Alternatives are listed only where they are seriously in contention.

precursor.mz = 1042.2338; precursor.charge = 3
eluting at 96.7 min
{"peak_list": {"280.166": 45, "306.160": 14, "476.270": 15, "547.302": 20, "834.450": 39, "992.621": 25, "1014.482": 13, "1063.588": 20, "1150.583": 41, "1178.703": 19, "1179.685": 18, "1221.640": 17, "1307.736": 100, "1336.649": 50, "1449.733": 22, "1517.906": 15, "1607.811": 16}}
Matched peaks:
| m/z | ion |
|---|---|
| 1307.736 | b13 |
| 1336.649 | y13 |
| 1150.583 | y11 |
| 834.450 | y8 |
| 992.621 | b10 |
| 1449.733 | y14 |
| 547.302 | y5 |
| 1178.703 | b12 |
| 1221.640 | y12 |
| 1607.811 | y16 |
| 476.270 | y4 |
| 306.160 | y2 |
Ranking: {"ALAARPSLLVADEPISALDASTQTSVAGLMR": 0.90}
Theoretical neutral mass: 3123.6598 Da | Precursor mass error: +6.3 ppm | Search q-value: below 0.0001 | Stretches of unproven order: A1-V10, A11-D12, P14-I15, S16-A17, S21-Q23, T24-V26, G28-L29, M30-R31

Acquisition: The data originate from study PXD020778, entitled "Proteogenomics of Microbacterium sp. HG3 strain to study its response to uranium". The sample was obtained from Microbacterium sp. Experimental condition: strain: HG3. The peptides result from digestion with trypsin. Instrument: Q Exactive HF.